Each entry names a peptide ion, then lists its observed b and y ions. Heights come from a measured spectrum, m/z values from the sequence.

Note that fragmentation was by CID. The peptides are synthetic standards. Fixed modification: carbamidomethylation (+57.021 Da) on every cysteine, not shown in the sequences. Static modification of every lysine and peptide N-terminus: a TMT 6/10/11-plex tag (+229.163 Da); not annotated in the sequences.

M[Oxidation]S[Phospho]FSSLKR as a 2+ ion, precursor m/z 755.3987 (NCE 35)
<peaks>
366.75 2 [y_4(2+)]
377.21 22 [b_1]
483.80 7 [y_6(2+)]
532.38 26 [y_2]
544.20 12 [b_2]
567.30 7 [y_7(2+)]
645.46 48 [y_3]
668.34 15 [b_7(2+)]
691.27 72 [b_3]
732.49 47 [y_4]
778.30 5 [b_4]
819.52 39 [y_5]
865.34 1 [b_5]
966.59 100 [y_6]
978.42 1 [b_6]
1133.59 10 [y_7]
1335.68 22 [b_7]
</peaks>

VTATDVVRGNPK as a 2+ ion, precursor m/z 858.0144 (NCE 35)
<peaks>
329.24 21 [b_1]
376.28 8 [y_1]
430.29 13 [b_2]
473.33 52 [y_2]
499.82 51 [y_7(2+)]
501.32 12 [b_3]
536.32 2 [b_8(2+)]
557.33 6 [y_8(2+)]
564.83 2 [b_9(2+)]
587.37 5 [y_3]
602.37 10 [b_4]
607.86 6 [y_9(2+)]
621.85 18 [b_10(2+)]
643.37 6 [y_10(2+)]
644.39 32 [y_4]
670.38 10 [b_11(2+)]
693.90 9 [y_11(2+)]
717.40 100 [b_5]
800.49 16 [y_5]
816.47 17 [b_6]
899.56 12 [y_6]
915.53 14 [b_7]
998.63 97 [y_7]
1071.64 21 [b_8]
1113.66 13 [y_8]
1128.66 4 [b_9]
1214.71 23 [y_9]
1242.70 36 [b_10]
1285.74 16 [y_10]
1339.75 4 [b_11]
1386.79 49 [y_11]
</peaks>

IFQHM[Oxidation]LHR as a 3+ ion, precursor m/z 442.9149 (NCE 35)
<peaks>
175.12 33 [y_1]
312.18 22 [y_2]
355.18 44 [y_5(2+)]
378.22 100 [b_4(2+)]
425.26 89 [y_3]
451.74 33 [b_5(2+)]
490.32 22 [b_2]
508.28 67 [b_6(2+)]
572.30 56 [y_4]
576.81 44 [b_7(2+)]
618.38 100 [b_3]
</peaks>

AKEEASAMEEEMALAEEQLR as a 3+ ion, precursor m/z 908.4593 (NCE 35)
<peaks>
288.20 1 [y_2]
301.21 1 [b_1]
394.26 4 [b_3(2+)]
416.26 5 [y_3]
458.78 22 [b_4(2+)]
494.30 4 [b_5(2+)]
537.81 13 [b_6(2+)]
545.30 13 [y_4]
573.33 24 [b_7(2+)]
595.30 1 [y_10(2+)]
638.85 13 [b_8(2+)]
658.47 1 [b_2]
674.35 21 [y_5]
703.37 27 [b_9(2+)]
745.38 45 [y_6]
767.89 41 [b_10(2+)]
787.51 1 [b_3]
832.42 100 [b_11(2+)]
858.47 30 [y_7]
868.90 2 [y_15(2+)]
897.94 34 [b_12(2+)]
916.55 3 [b_4]
929.51 28 [y_8]
933.45 84 [b_13(2+)]
987.59 7 [b_5]
990.00 45 [b_14(2+)]
1025.52 29 [b_15(2+)]
1060.55 31 [y_9]
1074.62 3 [b_6]
1090.04 17 [b_16(2+)]
1145.66 6 [b_7]
1154.56 9 [b_17(2+)]
1189.59 14 [y_10]
1212.09 2 [y_19(2+)]
1218.59 6 [b_18(2+)]
1275.13 10 [b_19(2+)]
1276.70 6 [b_8]
1318.63 12 [y_11]
1405.74 2 [b_9]
1447.67 7 [y_12]
1534.78 2 [b_10]
1578.71 3 [y_13]
1649.75 2 [y_14]
1663.82 1 [b_11]
1736.78 1 [y_15]
1807.82 1 [y_16]
</peaks>

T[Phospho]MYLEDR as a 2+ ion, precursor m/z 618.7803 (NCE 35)
<peaks>
175.12 18 [y_1]
290.15 93 [y_2]
411.18 66 [b_1]
413.69 2 [y_6(2+)]
419.19 16 [y_3]
532.27 41 [y_4]
542.22 11 [b_2]
695.34 30 [y_5]
705.29 36 [b_3]
818.37 31 [b_4]
826.38 86 [y_6]
947.41 100 [b_5]
1062.44 61 [b_6]
</peaks>

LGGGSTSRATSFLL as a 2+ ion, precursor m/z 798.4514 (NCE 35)
<peaks>
343.25 10 [b_1]
400.28 5 [b_2]
457.30 3 [b_3]
473.27 7 [b_8(2+)]
508.79 2 [b_9(2+)]
514.32 4 [b_4]
541.80 3 [y_10(2+)]
559.31 4 [b_10(2+)]
598.82 1 [y_12(2+)]
601.35 4 [b_5]
602.83 12 [b_11(2+)]
676.36 68 [b_12(2+)]
702.40 7 [b_6]
732.90 100 [b_13(2+)]
789.43 24 [b_7]
807.47 2 [y_7]
894.50 6 [y_8]
945.53 2 [b_8]
995.55 3 [y_9]
1082.58 3 [y_10]
1117.62 2 [b_10]
1139.61 4 [y_11]
1196.63 7 [y_12]
1204.65 2 [b_11]
1253.65 35 [y_13]
1351.72 4 [b_12]
</peaks>

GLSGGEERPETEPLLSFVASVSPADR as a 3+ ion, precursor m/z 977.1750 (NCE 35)
<peaks>
287.19 2 [b_1]
400.28 10 [b_2]
458.24 9 [y_4]
487.31 4 [b_3]
508.27 24 [b_8(2+)]
544.33 4 [b_4]
545.27 12 [y_5]
556.80 3 [b_9(2+)]
601.35 8 [b_5]
621.32 23 [b_10(2+)]
644.34 7 [y_6]
671.84 10 [b_11(2+)]
681.37 2 [y_13(2+)]
730.39 57 [b_6]
731.37 31 [y_7]
736.36 86 [b_12(2+)]
784.89 4 [b_13(2+)]
802.41 36 [y_8]
841.43 27 [b_14(2+)]
859.44 21 [b_7]
897.98 38 [b_15(2+)]
901.47 26 [y_9]
909.47 1 [y_17(2+)]
941.49 34 [b_16(2+)]
957.99 4 [y_18(2+)]
1015.54 33 [b_8]
1036.04 28 [y_19(2+)]
1048.54 13 [y_10]
1064.56 48 [b_18(2+)]
1100.08 75 [b_19(2+)]
1100.57 93 [y_20(2+)]
1112.59 2 [b_9]
1135.57 33 [y_11]
1143.59 17 [b_20(2+)]
1165.09 2 [y_21(2+)]
1193.60 14 [y_22(2+)]
1222.11 14 [y_23(2+)]
1236.64 26 [b_22(2+)]
1241.63 3 [b_10]
1248.66 11 [y_12]
1265.62 25 [y_24(2+)]
1285.17 2 [b_23(2+)]
1320.69 4 [b_24(2+)]
1322.17 13 [y_25(2+)]
1342.68 5 [b_11]
1361.74 2 [y_13]
1378.20 100 [b_25(2+)]
1458.80 48 [y_14]
1471.72 7 [b_12]
1587.84 3 [y_15]
1681.86 1 [b_14]
1688.89 8 [y_16]
1794.94 3 [b_15]
1914.98 9 [y_18]
</peaks>